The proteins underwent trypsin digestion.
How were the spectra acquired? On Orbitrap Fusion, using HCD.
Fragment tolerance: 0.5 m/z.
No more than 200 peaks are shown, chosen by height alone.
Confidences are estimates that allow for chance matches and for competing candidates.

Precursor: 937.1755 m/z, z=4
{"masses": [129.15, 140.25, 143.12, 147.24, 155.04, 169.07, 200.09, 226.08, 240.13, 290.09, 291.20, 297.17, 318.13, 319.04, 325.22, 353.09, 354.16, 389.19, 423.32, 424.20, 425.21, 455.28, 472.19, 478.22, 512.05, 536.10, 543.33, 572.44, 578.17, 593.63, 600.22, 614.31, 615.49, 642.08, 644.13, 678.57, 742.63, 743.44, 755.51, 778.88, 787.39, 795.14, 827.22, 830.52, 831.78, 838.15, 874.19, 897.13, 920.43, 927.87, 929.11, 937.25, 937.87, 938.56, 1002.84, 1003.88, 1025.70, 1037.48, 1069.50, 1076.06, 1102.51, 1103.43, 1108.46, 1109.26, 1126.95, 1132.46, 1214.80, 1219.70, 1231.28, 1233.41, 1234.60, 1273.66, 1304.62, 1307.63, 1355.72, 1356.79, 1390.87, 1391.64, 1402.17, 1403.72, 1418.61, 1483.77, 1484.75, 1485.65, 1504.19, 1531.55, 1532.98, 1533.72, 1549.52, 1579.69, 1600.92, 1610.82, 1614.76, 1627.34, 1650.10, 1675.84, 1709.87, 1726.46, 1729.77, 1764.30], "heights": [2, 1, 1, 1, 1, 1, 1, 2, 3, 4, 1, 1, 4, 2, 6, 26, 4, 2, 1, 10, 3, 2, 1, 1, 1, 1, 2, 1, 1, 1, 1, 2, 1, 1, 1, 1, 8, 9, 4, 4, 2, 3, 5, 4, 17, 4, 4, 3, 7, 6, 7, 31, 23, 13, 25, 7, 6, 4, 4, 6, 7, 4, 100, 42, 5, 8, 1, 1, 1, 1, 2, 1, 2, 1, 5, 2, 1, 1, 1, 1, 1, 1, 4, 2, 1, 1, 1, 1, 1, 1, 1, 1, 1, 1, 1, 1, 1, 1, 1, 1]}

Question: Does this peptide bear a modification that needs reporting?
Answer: Yes, report cyclisation to pyroglutamate on the N-terminus.

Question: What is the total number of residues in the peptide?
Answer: 35 amino acid residues.

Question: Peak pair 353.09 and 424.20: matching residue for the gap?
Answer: Taking the difference yields 71.11, in agreement with alanine (A), residue mass 71.04.

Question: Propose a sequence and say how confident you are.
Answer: {"[Gln->pyro-Glu]-QQLAPGYPKAPGSSEDSSDTSSEDEEDAKRPQMPK": "99%"}

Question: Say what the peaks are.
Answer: 240.13 (b2) | 325.22 (a3) | 353.09 (b3) | 354.16 (b3 M+1) | 424.20 (b4) | 425.21 (b4 M+1) | 830.52 (y14 2+) | 874.19 (y15 2+) | 1002.84 (y28 3+) | 1025.70 (y18 2+) | 1037.48 (b10) | 1108.46 (y31 3+) | 1126.95 (y20 2+) | 1234.60 (y22 2+)

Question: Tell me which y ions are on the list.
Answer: y14, y15, y18, y20, y22, y28 and y31.

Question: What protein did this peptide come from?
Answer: Treacle protein domain-containing protein (Tcof1, Q3TAB2), residues 348 to 382.